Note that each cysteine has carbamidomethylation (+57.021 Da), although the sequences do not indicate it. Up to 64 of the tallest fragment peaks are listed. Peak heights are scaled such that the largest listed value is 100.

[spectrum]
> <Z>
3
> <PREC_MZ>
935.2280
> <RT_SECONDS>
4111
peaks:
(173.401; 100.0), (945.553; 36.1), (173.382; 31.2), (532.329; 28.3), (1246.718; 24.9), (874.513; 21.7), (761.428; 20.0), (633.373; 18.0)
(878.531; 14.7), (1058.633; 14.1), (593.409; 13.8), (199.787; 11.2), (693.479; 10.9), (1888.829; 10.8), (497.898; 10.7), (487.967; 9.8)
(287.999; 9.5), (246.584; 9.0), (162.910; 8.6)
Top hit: VLPLVAVGEPIAAITISTLALQTPLFR (confidence 0.90)
Calculated mass: 2802.6623 Da | Mass error: -0.0 ppm | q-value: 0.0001 | From protein: EamA-like transporter family protein (FEAC_13720, A0A0D8FUB8) | Position in protein: 222-248 | Taxon: Ferrimicrobium acidiphilum | Measured neutral mass: 2802.662 Da
Peak annotations: 945.553 = y8; 532.329 = y4; 1246.718 = y11; 874.513 = y7; 761.428 = y6; 633.373 = y5; 878.531 = b9; 1058.633 = y9; 593.409 = b6

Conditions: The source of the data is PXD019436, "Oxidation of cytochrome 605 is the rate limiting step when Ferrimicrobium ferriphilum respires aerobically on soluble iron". The material is from Ferrimicrobium acidiphilum DSM 19497. The sample: run type: fraction series; strain: DSM 19497; material: cells; fraction: basic reverse phase fraction 02. enzyme=trypsin. Instrument: Orbitrap Fusion (fragmentation by HCD).